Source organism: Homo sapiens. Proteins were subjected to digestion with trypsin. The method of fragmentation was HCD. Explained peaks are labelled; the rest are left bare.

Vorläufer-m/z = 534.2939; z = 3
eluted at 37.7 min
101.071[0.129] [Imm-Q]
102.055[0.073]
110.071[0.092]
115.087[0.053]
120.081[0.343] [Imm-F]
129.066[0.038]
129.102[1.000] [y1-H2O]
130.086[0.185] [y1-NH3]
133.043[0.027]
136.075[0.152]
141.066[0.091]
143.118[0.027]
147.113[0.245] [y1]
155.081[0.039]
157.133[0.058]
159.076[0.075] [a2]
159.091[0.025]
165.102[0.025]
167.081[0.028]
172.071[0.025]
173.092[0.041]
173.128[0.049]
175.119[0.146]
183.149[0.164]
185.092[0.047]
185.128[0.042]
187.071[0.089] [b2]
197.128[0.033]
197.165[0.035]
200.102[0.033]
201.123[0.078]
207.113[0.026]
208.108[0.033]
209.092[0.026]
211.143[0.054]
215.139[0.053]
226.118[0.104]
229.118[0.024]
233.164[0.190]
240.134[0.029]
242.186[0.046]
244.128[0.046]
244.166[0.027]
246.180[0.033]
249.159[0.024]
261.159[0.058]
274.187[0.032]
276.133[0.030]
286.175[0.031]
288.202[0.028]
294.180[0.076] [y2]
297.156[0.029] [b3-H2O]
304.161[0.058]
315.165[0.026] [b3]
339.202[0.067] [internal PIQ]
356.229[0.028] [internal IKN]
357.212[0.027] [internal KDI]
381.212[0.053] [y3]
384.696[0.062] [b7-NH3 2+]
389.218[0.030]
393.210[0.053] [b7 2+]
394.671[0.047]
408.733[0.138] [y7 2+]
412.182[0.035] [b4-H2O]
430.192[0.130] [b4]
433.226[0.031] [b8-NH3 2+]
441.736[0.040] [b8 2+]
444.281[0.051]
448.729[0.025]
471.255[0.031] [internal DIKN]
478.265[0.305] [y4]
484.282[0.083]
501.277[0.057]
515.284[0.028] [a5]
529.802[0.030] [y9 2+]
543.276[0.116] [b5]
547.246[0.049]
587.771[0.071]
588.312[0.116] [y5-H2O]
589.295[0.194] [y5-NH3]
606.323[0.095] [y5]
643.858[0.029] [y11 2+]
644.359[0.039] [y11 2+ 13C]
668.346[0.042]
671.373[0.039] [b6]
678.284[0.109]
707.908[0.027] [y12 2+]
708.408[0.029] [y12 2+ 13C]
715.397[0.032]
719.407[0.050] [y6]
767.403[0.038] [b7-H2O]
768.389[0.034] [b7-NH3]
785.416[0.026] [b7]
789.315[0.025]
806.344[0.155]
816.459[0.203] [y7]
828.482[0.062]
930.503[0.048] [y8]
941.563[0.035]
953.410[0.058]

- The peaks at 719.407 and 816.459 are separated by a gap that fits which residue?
  The gap equals 97.052 and corresponds to proline (P), which has a residue mass of 97.053.

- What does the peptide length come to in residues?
  It contains 14 residues.

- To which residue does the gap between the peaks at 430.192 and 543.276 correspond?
  Taking the difference yields 113.084, in agreement with leucine or isoleucine (L/I), residue mass 113.084.

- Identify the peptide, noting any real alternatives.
  ADKDIKNPIQPSFK
Confidence in the match: confident

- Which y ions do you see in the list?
  y1, y2, y3, y4, y5, y6, y7, y8, y9, y11 and y12.

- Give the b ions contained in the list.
  b2, b3, b4, b5, b6, b7 and b8.